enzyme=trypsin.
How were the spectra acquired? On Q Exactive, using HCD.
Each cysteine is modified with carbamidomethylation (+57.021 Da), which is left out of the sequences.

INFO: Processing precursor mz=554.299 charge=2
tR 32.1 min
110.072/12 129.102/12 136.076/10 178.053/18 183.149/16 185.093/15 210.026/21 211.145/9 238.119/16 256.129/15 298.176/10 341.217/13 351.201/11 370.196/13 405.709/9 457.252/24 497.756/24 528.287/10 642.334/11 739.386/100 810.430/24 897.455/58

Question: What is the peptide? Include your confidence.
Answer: LPSAPNAPANR
Chance of being right: 99%

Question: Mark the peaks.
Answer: a2 at 183.149; internal-PS at 185.093; b2 at 211.145; internal-PSA-H2O at 238.119; internal-PSA at 256.129; b3 at 298.176; b4-H2O at 351.201; y7 2+ at 370.196; y4 at 457.252; y10 2+ at 497.756; y5 at 528.287; y6 at 642.334; y7 at 739.386; y8 at 810.430; y9 at 897.455

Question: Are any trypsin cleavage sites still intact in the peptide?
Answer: No missed cleavages.

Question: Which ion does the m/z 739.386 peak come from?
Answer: m/z 739.386: y7, the last 7 residues (PNAPANR), charge 1+.

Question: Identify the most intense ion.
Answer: Assignment for m/z 739.386: y7, i.e. the last 7 residues (PNAPANR), charge 1+.